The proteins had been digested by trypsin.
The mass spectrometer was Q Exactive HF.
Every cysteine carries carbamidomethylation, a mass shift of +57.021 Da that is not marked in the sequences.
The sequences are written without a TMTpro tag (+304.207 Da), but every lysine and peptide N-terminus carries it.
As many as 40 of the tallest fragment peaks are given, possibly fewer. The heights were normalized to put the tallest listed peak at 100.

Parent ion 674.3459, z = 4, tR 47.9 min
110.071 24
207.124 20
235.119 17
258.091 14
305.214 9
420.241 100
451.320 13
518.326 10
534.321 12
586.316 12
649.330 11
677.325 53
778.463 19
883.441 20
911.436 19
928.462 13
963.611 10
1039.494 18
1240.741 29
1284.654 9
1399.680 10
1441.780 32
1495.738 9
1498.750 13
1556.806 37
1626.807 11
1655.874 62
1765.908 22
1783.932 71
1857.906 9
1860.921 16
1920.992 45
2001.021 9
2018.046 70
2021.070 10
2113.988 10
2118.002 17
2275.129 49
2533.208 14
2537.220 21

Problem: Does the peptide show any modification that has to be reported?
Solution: No, nothing to report.

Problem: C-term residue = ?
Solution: Lysine, i.e. K.

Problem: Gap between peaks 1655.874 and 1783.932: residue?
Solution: That is a gap of 128.058, so it matches glutamine (Q) (residue mass 128.059).

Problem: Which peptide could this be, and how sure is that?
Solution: DPCPHQVDCFLSRPTEK
Match confidence: very strong

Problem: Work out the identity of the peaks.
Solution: 110.071 Imm-H, 207.124 internal PH-CO, 235.119 internal PH, 258.091 internal PC, 305.214 intact tag, 420.241 b1, 451.320 y1, 649.330 a3, 677.325 b3, 778.463 y4, 883.441 a5, 911.436 b5, 1039.494 b6, 1441.780 y9, 1556.806 y10, 1655.874 y11, 1765.908 y12-H2O, 1783.932 y12, 1920.992 y13, 2001.021 y14-NH3, 2018.046 y14, 2275.129 y16

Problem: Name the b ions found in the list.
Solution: b1, b3, b5 and b6.